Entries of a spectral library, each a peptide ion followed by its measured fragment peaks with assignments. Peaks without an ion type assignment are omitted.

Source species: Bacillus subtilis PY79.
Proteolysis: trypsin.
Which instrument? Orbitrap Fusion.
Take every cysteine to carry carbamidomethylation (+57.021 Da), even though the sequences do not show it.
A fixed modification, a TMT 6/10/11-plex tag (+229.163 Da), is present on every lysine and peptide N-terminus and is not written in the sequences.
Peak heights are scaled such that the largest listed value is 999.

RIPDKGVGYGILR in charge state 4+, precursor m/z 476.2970
112.087, 12 (immonium R-NH3)
136.076, 78 (immonium Y)
158.093, 36 (y1-NH3)
175.119, 162 (y1)
213.087, 19 (internal PD)
230.171, 169 (intact tag)
271.177, 42 (y2-NH3)
278.114, 13 (internal GYG)
288.204, 25 (y2)
386.272, 106 (b1)
401.288, 20 (y3)
415.287, 10 (internal KG)
458.310, 162 (y4)
471.361, 34 (a2)
482.331, 123 (b2-NH3)
621.374, 55 (y5)
627.368, 13 (internal PDKG)
661.371, 11 (y6-NH3)
678.396, 229 (y6)
694.411, 44 (b4-NH3)
711.438, 283 (b4)
777.465, 30 (y7)
834.486, 79 (y8)
1051.670, 59 (b5-NH3)
1097.719, 26 (a6)
1108.691, 217 (b6-NH3)
1125.717, 42 (b6)
1191.745, 183 (y9)
1196.790, 146 (a7)
1207.763, 45 (b7-NH3)
1224.787, 19 (b7)
1264.782, 78 (b8-NH3)
1281.810, 120 (b8)
1306.772, 20 (y10)
1403.826, 105 (y11)
1416.877, 178 (a9)
1444.873, 103 (b9)
1473.898, 144 (a10)
1484.871, 41 (b10-NH3)
1501.894, 605 (b10)
1516.909, 22 (y12)
1586.983, 156 (a11)
1614.968, 102 (b11)
1902.185, 999 (precursor)
Estimated probability: 99%

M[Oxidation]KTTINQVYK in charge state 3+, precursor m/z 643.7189
136.076, 63 (immonium Y)
230.171, 533 (intact tag)
376.277, 403 (y1)
525.327, 31 (b5(2+))
539.341, 884 (y2)
638.409, 365 (y3)
670.468, 29 (b2-CH4SO)
749.444, 93 (y4-NH3)
766.468, 126 (y4)
771.517, 122 (b3-CH4SO)
863.485, 63 (y5-NH3)
872.562, 626 (b4-CH4SO)
880.512, 309 (y5)
936.565, 116 (b4)
985.646, 292 (b5-CH4SO)
993.595, 151 (y6)
1094.642, 139 (y7)
1099.688, 748 (b6-CH4SO)
1163.687, 118 (b6)
1195.691, 81 (y8)
1227.747, 999 (b7-CH4SO)
1263.756, 70 (a7)
1291.750, 172 (b7)
1326.818, 350 (b8-CH4SO)
1390.821, 51 (b8)
1489.875, 105 (b9-CH4SO)
1552.948, 175 (y9)
1929.150, 156 (precursor)
Estimated probability: 99%

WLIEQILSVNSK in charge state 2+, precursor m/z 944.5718
159.092, 27 (immonium W)
230.171, 999 (intact tag)
353.184, 34 (internal IEQ-H2O)
371.194, 56 (internal IEQ)
376.278, 186 (y1)
388.257, 206 (a1)
416.252, 506 (b1)
463.310, 130 (y2)
484.281, 34 (internal LIEQ)
501.343, 82 (a2)
529.337, 519 (b2)
577.355, 248 (y3)
642.423, 186 (b3)
676.425, 132 (y4)
763.455, 197 (y5)
771.466, 268 (b4)
871.532, 55 (a5)
876.537, 175 (y6)
899.526, 311 (b5)
989.633, 77 (y7)
1012.610, 50 (b6)
1117.690, 52 (y8)
1888.146, 326 (precursor)
Estimated probability: 99%

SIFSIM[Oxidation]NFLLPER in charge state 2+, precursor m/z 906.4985
120.081, 225 (immonium F)
175.120, 449 (y1)
230.171, 999 (intact tag)
289.209, 198 (a1)
317.204, 821 (b1)
375.206, 40 (internal NFL)
383.206, 39 (y3-H2O)
384.190, 456 (y3-NH3)
401.216, 371 (y3)
402.293, 392 (a2)
412.277, 59 (b2-H2O)
430.289, 513 (b2)
497.274, 79 (y4-NH3)
514.299, 120 (y4)
549.361, 211 (a3)
577.357, 399 (b3)
627.387, 61 (y5)
636.396, 136 (a4)
646.379, 160 (b4-H2O)
664.390, 582 (b4)
749.479, 341 (a5)
759.464, 139 (b5-H2O)
774.456, 60 (y6)
777.475, 300 (b5)
860.512, 218 (b6-CH4SO)
874.508, 74 (precursor-CH4SO(2+))
888.496, 169 (y7)
971.530, 120 (y8-CH4SO)
974.553, 309 (b7-CH4SO)
1084.621, 134 (y9-CH4SO)
1121.622, 185 (b8-CH4SO)
1171.649, 225 (y10-CH4SO)
1318.719, 209 (y11-CH4SO)
1319.723, 297 (y11-CH4SO+i)
Estimated probability: 99%